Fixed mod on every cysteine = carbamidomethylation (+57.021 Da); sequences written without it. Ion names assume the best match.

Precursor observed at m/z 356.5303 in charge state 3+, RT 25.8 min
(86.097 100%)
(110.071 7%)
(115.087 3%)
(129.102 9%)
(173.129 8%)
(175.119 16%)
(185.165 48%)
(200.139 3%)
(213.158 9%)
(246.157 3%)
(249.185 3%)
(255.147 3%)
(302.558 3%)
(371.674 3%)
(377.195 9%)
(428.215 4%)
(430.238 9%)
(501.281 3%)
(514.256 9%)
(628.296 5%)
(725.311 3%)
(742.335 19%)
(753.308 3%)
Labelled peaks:
imm(L/I): 86.097
imm(H): 110.071
y1: 175.119
a2: 185.165
b2: 213.158
y2: 246.157
y6^2: 371.674
y3: 377.195
y7^2: 428.215
y4: 514.256
y5: 628.296
y6-NH3: 725.311
y6: 742.335
Leading candidate: IVINNHMAR
Certainty: near certain, 99%
Elemental formula: C45H78N16O12S
Error: -1.4 ppm
Cleavages seen: 7 of 8
Observed mass: 1066.569 Da
Order not fixed by the main ion series: I1-V2

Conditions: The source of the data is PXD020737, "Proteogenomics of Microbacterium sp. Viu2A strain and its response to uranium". The biological material was derived from Microbacterium sp. Conditions of this sample: strain: Viu2A. The protease here was trypsin. Measurements were performed with Q Exactive HF as the instrument.